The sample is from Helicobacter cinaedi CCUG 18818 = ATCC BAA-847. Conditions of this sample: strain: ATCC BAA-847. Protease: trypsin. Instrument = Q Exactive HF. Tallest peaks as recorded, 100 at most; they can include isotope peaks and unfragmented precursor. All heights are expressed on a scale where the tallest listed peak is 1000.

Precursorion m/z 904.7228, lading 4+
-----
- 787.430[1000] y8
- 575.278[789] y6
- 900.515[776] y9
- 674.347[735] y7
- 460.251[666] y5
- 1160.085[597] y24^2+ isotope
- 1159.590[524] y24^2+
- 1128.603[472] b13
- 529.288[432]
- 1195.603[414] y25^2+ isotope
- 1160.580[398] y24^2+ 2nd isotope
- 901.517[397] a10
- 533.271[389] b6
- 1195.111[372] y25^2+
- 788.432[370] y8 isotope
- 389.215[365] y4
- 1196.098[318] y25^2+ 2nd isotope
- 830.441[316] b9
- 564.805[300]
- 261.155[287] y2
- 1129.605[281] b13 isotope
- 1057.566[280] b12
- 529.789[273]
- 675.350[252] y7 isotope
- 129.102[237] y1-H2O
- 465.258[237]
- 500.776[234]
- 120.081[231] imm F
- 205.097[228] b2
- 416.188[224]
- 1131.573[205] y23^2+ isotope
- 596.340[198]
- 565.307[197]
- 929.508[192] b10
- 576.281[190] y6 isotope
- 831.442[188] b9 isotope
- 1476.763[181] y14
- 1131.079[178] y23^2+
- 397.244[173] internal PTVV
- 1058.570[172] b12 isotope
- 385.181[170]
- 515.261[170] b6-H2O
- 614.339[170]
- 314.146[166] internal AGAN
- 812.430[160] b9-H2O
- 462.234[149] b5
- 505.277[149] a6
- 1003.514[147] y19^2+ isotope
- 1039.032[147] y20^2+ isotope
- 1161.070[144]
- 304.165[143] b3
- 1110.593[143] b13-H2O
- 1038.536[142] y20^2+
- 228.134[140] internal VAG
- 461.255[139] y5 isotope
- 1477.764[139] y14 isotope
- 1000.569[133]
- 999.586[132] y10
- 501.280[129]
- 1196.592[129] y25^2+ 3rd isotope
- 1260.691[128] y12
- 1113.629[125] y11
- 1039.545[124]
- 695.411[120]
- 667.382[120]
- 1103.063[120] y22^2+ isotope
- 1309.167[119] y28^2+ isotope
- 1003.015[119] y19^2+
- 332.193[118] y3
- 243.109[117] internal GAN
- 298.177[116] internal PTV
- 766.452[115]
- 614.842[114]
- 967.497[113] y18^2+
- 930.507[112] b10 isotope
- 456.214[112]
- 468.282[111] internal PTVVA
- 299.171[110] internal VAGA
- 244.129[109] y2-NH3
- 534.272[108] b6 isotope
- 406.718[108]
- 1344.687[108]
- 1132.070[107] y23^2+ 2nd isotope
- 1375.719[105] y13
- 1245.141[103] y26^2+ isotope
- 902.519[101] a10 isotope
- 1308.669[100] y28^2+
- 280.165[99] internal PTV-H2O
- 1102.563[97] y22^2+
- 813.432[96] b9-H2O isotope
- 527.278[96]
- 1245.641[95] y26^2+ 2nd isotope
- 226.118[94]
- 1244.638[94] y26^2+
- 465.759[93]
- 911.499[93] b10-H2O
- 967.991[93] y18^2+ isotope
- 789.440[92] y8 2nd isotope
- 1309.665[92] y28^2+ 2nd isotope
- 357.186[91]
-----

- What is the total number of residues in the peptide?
  39 residues in total.

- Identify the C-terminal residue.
  Lysine, K.

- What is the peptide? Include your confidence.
  FGVSAAPTVVAGAVAGGGAAAAEEKTDFNVILVDAGANK
Assignment confidence: confident, 99%

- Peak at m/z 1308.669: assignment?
  You are looking at y28^2+ at m/z 1308.669, which corresponds to the last 28 residues (GAVAGGGAAAAEEKTDFNVILVDAGANK), charge 2+.

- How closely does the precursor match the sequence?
  We calculate m/z 904.7218, so the error is +1.1 ppm.